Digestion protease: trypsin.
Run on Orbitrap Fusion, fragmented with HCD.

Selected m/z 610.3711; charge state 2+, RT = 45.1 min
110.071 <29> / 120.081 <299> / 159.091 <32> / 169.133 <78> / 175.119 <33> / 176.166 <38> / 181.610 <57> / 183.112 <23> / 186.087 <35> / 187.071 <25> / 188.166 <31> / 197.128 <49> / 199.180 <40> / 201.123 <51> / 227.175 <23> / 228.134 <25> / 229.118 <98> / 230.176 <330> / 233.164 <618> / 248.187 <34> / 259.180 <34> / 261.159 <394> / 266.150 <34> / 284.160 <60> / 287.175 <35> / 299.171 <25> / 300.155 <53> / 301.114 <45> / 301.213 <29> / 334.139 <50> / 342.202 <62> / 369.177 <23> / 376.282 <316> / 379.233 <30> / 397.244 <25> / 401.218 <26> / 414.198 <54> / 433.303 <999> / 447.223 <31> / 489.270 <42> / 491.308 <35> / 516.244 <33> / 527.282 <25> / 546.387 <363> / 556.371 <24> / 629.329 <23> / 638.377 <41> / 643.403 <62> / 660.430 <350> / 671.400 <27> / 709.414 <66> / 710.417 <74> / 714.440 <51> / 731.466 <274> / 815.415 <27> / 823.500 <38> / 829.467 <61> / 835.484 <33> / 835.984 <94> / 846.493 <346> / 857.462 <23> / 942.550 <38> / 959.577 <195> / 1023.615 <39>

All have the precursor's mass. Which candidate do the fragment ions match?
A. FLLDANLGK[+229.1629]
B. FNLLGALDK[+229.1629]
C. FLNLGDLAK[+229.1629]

FLLDANLGK[+229.1629], candidate A. Totals of matched b and y ions: 9 for A, 2 for B and 3 for C.

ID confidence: 99%
Assigned peaks: {"imm(F)": 120.081, "internal-AN": 186.087, "internal-DA": 187.071, "internal-LL-CO": 199.180, "internal-LD-CO": 201.123, "internal-LL": 227.175, "internal-NL": 228.134, "internal-LD": 229.118, "a(2)": 233.164, "b(2)": 261.159, "internal-ANL": 299.171, "internal-LDA": 300.155, "internal-DAN": 301.114, "internal-LLD": 342.202, "y(1)": 376.282, "y(2)": 433.303, "b(4)": 489.270, "y(3)": 546.387, "y(4)-NH3": 643.403, "y(4)": 660.430, "y(5)-NH3": 714.440, "y(5)": 731.466, "y(6)-NH3": 829.467, "y(6)": 846.493, "y(7)-NH3": 942.550, "y(7)": 959.577}